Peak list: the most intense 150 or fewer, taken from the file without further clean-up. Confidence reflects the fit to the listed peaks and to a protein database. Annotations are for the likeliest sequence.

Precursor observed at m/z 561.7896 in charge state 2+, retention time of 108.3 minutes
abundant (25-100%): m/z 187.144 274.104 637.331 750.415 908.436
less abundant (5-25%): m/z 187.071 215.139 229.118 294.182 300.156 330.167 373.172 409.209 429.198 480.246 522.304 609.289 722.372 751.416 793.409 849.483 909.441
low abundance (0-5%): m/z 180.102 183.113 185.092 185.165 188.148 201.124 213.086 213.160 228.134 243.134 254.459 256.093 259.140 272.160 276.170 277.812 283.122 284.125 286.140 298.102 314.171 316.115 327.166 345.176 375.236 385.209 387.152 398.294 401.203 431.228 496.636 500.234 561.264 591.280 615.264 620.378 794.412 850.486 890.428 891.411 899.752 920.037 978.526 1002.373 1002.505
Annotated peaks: y2 +FK (294.182), y3 +D (409.209), y4 +A (480.246), y5 +E (609.289), y6 +I (722.372), y7 +A (793.409), y8 +D (908.436), b2 +TL (215.139), b3 +D (330.167), b4 +A (401.203), y2-H2O (276.170), y5-H2O (591.280), y8-H2O (890.428), y8-NH3 (891.411), a2 (187.144), DA internal (187.071), LD-CO internal (201.124), LD internal (229.118), IE internal (243.134), EAD-H2O internal (298.102), LDA internal (300.156), AIE internal (314.171), EAD internal (316.115), AIEA internal (385.209), DAIE internal (429.198), a2 M+1 (188.148), y7 M+1 (794.412), y8 M+1 (909.441)
Best candidate: TLDAIEADFK (prob. 99%)
Chemical formula: C50H79N11O18 | Mass error: +3.7 ppm | Explained intensity: 59% | Cleavages seen: 7 of 9 | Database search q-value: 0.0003 | Source protein: Oxidoreductase, FAD-binding (CT1139, Q8KDB5) | Protein positions: 575-584 | Protein's organism: Chlorobaculum tepidum | Measured neutral mass: 1121.565 Da | Residues the ladder does not order: T1-L2, F9-K10

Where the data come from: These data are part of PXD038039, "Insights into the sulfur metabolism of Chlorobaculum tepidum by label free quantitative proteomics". Taxon: Chlorobaculum tepidum TLS. Sample details: material: whole cell lysate; time: 40 hours post incubation. Protein digestion was performed with trypsin. The method of fragmentation was HCD.